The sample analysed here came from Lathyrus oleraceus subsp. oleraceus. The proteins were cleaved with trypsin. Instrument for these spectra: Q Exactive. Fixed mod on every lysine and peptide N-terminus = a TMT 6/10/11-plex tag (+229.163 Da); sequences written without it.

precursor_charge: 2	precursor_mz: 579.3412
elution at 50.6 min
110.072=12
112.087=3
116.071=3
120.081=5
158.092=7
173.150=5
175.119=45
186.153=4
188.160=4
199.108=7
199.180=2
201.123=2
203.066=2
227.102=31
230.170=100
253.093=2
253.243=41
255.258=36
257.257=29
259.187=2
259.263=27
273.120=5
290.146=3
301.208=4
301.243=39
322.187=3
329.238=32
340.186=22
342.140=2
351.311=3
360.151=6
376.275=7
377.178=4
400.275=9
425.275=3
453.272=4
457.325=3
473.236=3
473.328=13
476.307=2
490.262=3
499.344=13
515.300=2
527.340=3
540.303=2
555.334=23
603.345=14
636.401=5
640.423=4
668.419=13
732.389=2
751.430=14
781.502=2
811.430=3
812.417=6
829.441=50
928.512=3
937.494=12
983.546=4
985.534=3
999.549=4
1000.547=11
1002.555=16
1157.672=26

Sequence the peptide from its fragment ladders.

The precursor sits at m/z 579.3412 with charge 2+, so the neutral mass is 1156.668 Da.

Reading the y ions from the C-terminus, with water plus a proton (19.018) as the start:
y1 175.119: +156.101 = R
y2 290.146: +115.027 = D
y3 377.178: +87.032 = S
y4 490.262: +113.084 = L/I
y5 603.345: +113.083 = L/I
y6 732.389: +129.044 = E
y7 829.441: +97.052 = P
Step from the final y ion to the whole peptide (MH+): 328.23 = V with the terminal +229.16

b series, N-terminal end first, starting from the mass of a proton (1.007):
b1 329.238: +328.231 = V with the terminal +229.16
b3 555.334: +226.096 = maybe E + P; order not shown
b4 668.419: +113.085 = L/I
b5 781.502: +113.083 = L/I
The gap from the last b ion to the whole peptide (MH+, less water) is 358.16, which corresponds to residues left unassigned

The match is VPEILSDR (calculated mass 1156.665 Da). The masses do not tell L from I, so that choice is not read from the ladders.

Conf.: near certain, 99%
Labelled peaks:
imm. R-17	112.09
y1-17	158.09
y1	175.12
intact tag	230.17
y2-17	273.12
y2	290.15
a1	301.24
b1	329.24
int PEI	340.19
y3-17	360.15
y3	377.18
int PEIL	453.27
y4-17	473.24
y4	490.26
a3	527.34
int PEILS	540.30
b3	555.33
y5	603.35
a4	640.42
b4	668.42
y6	732.39
b5	781.50
y7-18	811.43
y7-17	812.42
y7	829.44
precursor	1157.67
Another precursor seems to contribute: AVVHDADLIVPK (3+, m/z 579.02): y1 376.28, b2 400.28, y2 473.33, b3 499.34, b4 636.40, b5 751.43, b7 937.49